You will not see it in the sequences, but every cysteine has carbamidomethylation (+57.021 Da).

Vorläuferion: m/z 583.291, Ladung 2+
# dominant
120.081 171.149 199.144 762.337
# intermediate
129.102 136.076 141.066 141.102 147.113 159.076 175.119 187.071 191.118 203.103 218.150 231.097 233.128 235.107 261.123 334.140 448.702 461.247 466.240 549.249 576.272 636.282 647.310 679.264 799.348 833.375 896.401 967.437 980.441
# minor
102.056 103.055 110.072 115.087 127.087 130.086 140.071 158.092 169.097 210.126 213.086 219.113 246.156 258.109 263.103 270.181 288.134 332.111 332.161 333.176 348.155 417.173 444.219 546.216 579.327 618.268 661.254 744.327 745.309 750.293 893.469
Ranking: {"VVAPYSSEDAK": "99%"}
Molecular formula: C51H80N12O19
Bond coverage: 8 of 10
Protein match: Pyruvate dehydrogenase E1 component subunit beta (PTTT1_LOCUS12162, A0A8J9T1Q3)
Protein positions: 150-160
Taxon: Phaeodactylum tricornutum
Order not shown by the fragments: S7-E8
Fragment assignments: a2 171.149; b2 199.144; y6 636.282; y7 799.348; y8 896.401; y2 218.150; y1-H2O 129.102; y8²⁺ 448.702; y9 967.437; immonium Y 136.076; y5 549.249; y1 147.113; y3 333.176; y1-NH3 130.086; internal PYS 348.155; b3 270.181; immonium E 102.056; y6-H2O 618.268; internal APY 332.161; internal SED 332.111
Probable co-eluting peptide: ADFADADNTAR, charge 2, m/z 583.76; its peaks: y1 175.119; b2 187.071; y2 246.156; b3 334.140; y4 461.247; y5 576.272; y6 647.310; y7 762.337; y8 833.375; y9 980.441

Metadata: The specimen is from Phaeodactylum tricornutum. Conditions of this sample: strain: Pt1 CCMP2561; material: cells; time: 7 days. Digestion enzyme: trypsin. Note that the data were acquired on Q Exactive HF with HCD fragmentation.